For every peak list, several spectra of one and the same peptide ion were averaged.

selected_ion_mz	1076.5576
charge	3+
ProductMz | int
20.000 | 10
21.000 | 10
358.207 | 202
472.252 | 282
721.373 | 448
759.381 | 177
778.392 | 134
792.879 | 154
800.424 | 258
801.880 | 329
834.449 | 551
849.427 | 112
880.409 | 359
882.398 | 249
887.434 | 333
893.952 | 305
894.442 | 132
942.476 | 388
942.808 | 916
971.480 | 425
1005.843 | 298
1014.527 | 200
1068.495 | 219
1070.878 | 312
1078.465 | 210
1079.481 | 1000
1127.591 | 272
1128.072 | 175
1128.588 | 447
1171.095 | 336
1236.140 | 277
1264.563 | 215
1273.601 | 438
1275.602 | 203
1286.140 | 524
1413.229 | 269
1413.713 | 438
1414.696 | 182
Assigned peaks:
  358.207 int. PLF
  721.373 y(13)(2+)
  759.381 b(8)
  834.449 y(8)
  887.434 b(10)
  971.480 y(29)(3+)
  1070.878 prec-NH3(3+)
  1127.591 y(21)(2+)
  1171.095 y(22)(2+)
  1413.229 y(28)(2+)
  1413.713 y(28)(2+) 13C
First choice: TLTSPSATGASPSETLTLAPLFSYPAHTGPVR
Conf.: weak, 60%

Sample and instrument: The sample was prepared from Zea mays. Acquired with CID fragmentation.